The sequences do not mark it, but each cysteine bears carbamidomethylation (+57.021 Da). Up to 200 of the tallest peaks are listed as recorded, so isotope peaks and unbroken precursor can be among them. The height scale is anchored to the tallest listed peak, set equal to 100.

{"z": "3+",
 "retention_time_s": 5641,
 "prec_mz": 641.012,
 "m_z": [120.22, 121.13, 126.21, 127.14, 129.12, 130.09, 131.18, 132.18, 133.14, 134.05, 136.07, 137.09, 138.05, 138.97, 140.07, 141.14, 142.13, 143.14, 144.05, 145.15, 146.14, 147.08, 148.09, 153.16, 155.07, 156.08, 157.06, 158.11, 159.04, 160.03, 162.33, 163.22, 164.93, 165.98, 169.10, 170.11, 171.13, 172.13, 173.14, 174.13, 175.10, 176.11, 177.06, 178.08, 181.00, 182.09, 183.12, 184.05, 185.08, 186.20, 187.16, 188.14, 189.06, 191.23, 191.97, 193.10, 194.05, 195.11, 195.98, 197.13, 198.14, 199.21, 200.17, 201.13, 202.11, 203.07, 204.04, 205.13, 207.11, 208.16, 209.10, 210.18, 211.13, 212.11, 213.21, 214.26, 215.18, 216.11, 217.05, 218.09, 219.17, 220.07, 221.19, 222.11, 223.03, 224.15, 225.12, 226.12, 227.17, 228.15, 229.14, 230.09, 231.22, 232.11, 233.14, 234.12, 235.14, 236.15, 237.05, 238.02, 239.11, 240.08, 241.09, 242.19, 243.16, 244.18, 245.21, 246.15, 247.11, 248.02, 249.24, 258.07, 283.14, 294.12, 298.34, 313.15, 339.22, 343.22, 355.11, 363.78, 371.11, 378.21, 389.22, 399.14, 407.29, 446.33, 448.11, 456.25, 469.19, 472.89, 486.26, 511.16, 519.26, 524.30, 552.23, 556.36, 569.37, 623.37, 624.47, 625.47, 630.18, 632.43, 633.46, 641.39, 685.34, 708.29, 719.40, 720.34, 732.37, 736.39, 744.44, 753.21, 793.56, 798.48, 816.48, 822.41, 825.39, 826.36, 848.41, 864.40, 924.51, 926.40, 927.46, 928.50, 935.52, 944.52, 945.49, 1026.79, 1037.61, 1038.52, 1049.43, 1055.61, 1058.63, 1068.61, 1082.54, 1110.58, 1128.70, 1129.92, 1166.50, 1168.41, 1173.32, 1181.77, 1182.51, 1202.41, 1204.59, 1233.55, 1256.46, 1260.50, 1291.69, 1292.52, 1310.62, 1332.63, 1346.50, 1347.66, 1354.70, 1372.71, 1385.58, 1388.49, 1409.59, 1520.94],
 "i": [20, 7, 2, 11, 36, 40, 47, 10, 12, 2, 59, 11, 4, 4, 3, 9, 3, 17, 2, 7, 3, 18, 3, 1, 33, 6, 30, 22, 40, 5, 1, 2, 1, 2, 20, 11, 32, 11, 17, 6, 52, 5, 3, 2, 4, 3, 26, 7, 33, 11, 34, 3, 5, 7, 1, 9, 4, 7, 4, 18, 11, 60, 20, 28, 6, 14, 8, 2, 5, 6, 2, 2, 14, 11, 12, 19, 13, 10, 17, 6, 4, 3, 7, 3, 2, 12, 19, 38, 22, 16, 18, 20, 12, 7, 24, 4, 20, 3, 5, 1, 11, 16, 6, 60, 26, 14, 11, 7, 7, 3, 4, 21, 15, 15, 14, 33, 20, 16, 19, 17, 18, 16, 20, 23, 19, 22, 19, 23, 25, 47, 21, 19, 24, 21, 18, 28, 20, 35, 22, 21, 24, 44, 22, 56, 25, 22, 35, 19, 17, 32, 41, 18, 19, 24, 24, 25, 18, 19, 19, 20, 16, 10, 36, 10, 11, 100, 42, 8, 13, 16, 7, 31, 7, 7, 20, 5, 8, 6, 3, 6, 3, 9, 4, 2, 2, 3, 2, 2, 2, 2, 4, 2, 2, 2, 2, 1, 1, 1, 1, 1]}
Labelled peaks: 147.08: y1 +K, 294.12: y2 +F, 407.29: y3 +L, 632.43: y5 +PQ, 719.40: y6 +S, 944.52: y8 +PQ, 472.89: y8 2+, 1128.70: y10 +AL, 1291.69: y11 +Y, 242.19: b2 +LQ, 339.22: b3 +P, 630.18: b6 +GSF, 793.56: b7 +Y, 864.40: b8 +A, 129.12: y1-H2O, 224.15: b2-H2O, 225.12: b2-NH3, 378.21: b4-H2O, 214.26: a2, 120.22: imm(F), 136.07: imm(Y), 633.46: y5 M+1, 720.34: y6 M+1, 945.49: y8 M+1
Ranking:
1. LQPGSFYALPQSPQLFK [0.99]
Chemical formula: C92H137N21O24; Theoretical neutral mass: 1920.0145 Da; Matched intensity: 23%; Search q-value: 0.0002; Observed mass: 1920.014 Da; Residues whose order the peaks leave open: L1-Q2, G4-F6, P10-Q11, P13-Q14

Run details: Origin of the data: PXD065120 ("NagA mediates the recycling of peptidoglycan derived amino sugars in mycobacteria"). Material from Mycolicibacterium smegmatis was analysed. The sample: material: whole cells; medium: Middlebrook 7H9; time: mid-exponential phase (OD600 0.8); genotype: nagA deletion mutant. Peptides were produced with trypsin as the protease. MS instrument: Orbitrap Fusion. Low-resolution MS/MS; allow 0.5 m/z on fragment masses.